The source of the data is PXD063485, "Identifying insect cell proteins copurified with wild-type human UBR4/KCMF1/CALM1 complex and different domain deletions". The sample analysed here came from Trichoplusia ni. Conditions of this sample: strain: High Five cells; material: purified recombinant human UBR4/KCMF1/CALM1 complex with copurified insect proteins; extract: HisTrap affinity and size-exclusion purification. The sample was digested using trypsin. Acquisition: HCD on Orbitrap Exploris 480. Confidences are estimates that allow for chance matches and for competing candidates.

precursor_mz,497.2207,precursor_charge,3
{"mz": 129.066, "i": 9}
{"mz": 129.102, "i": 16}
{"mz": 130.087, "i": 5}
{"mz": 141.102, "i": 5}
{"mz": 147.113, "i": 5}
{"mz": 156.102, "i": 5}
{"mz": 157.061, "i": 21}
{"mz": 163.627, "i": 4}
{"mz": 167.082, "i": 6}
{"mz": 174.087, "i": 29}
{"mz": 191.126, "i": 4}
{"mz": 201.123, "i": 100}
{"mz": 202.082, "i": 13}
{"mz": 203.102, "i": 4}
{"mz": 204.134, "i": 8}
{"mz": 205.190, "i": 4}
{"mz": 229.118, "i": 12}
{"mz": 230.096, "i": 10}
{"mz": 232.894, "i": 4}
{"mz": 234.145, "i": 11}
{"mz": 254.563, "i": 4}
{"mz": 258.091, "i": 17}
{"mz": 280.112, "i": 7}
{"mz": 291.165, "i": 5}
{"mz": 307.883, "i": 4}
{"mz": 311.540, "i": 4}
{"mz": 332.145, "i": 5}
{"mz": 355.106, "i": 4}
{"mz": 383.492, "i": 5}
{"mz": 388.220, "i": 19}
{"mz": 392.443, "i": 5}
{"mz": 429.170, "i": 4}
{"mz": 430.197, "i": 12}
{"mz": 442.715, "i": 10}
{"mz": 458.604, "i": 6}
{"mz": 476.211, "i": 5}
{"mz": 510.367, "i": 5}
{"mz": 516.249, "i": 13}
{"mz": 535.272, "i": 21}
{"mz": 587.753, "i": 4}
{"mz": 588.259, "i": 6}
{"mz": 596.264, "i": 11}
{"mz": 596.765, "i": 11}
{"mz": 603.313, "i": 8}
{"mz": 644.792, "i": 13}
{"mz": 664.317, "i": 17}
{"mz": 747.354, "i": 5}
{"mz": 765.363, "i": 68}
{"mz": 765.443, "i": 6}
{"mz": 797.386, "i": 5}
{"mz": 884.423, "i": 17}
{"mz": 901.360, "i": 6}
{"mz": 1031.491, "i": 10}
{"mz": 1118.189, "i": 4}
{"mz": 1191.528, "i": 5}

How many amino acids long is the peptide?
Residue count: 14.

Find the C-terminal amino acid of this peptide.
Lysine (K).

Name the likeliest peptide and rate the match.
1. NSPC[+57.0215]FSGHNTPSGK (confident)

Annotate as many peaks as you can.
y1-18: 129.102
y1-17: 130.087
y1: 147.113
a2: 174.087
b2: 202.082
y2: 204.134
y3: 291.165
y4: 388.220
y12^3: 430.197
y9^2: 442.715
y10^2: 516.249
y11-17^2: 587.753
y11-17^2+i: 588.259
y11^2: 596.264
y11^2+i: 596.765
y6: 603.313
y12^2: 644.792
y8: 797.386
y9: 884.423
y10: 1031.491
y11: 1191.528